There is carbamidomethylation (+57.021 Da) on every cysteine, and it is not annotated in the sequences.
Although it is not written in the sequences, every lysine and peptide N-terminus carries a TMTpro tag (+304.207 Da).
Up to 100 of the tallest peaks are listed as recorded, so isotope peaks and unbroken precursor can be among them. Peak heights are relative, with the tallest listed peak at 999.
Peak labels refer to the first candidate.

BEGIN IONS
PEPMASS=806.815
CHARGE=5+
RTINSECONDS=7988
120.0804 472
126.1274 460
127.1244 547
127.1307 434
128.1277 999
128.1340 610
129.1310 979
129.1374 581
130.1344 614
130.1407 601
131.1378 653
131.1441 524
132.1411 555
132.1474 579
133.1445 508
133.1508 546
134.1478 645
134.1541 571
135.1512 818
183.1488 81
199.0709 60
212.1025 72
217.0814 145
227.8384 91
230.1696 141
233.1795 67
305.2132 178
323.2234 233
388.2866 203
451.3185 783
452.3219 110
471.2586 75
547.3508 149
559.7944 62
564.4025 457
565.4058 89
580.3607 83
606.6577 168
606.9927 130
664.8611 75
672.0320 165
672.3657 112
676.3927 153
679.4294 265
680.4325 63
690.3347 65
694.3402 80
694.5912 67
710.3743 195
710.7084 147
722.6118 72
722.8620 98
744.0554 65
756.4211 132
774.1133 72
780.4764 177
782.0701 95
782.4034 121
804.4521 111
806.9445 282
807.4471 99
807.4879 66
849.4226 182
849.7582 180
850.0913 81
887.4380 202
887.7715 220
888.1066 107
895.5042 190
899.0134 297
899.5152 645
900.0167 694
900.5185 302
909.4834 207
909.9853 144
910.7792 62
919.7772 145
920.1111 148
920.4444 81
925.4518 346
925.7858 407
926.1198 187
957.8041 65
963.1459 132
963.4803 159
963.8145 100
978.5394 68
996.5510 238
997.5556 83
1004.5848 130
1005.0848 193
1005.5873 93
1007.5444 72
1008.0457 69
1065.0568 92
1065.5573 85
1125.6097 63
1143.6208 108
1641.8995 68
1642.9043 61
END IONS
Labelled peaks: 451.3185 -> y1 +K, 564.4025 -> y2 +L, 679.4294 -> y3 +D, 780.4764 -> y4 +T, 895.5042 -> y5 +D, 996.5510 -> y6 +T, 1143.6208 -> y7 +F, 909.4834 -> b10++, 606.6577 -> b10+++, 1007.5444 -> b12++ +PV, 672.0320 -> b12+++, 1065.0568 -> b13++ +D, 710.3743 -> b13+++, 744.0554 -> b14+++ +T, 782.0701 -> b15+++ +N, 849.4226 -> b17+++ +SD, 887.4380 -> b18+++ +N, 925.4518 -> b19+++ +N, 963.1459 -> b20+++ +L, 978.5394 -> y6-H2O, 1125.6097 -> y7-H2O, 199.0709 -> internal SE-H2O, 217.0814 -> internal SE, 120.0804 -> imm(F), 305.2132 -> tag ion, 126.1274 -> reporter, 127.1244 -> reporter, 127.1307 -> reporter, 128.1277 -> reporter, 128.1340 -> reporter, 129.1310 -> reporter, 129.1374 -> reporter, 130.1344 -> reporter, 130.1407 -> reporter, 131.1378 -> reporter, 131.1441 -> reporter, 132.1411 -> reporter, 132.1474 -> reporter, 133.1445 -> reporter, 133.1508 -> reporter, 134.1478 -> reporter, 134.1541 -> reporter, 135.1512 -> reporter, 452.3219 -> y1 isotope, 565.4058 -> y2 isotope, 606.9927 -> b10+++ isotope, 672.3657 -> b12+++ isotope, 680.4325 -> y3 isotope, 710.7084 -> b13+++ isotope, 782.4034 -> b15+++ isotope, 849.7582 -> b17+++ isotope, 850.0913 -> b17+++ 2nd isotope, 887.7715 -> b18+++ isotope, 888.1066 -> b18+++ 2nd isotope, 909.9853 -> b10++ isotope, 925.7858 -> b19+++ isotope, 926.1198 -> b19+++ 2nd isotope, 963.4803 -> b20+++ isotope, 963.8145 -> b20+++ 2nd isotope, 997.5556 -> y6 isotope, 1008.0457 -> b12++ isotope, 1065.5573 -> b13++ isotope
Sequence: NKEQHLSENEPVDTNSDNNLFTDTDLK (0.99)
Modifications: only the fixed ones | Elemental formula: C153[13C]21H276N40[15N]6O62 | Matched intensity: 77% | Bonds covered: 15 of 26 | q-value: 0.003 | Protein's organism: Homo sapiens | Residues the ladder does not order: N1-E10, P11-V12, S16-D17

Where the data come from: Species of origin: Homo sapiens. Sample details: method: TMTpro 18-plex, Orbitrap HCD MS2. Digestion: trypsin. These are HCD spectra.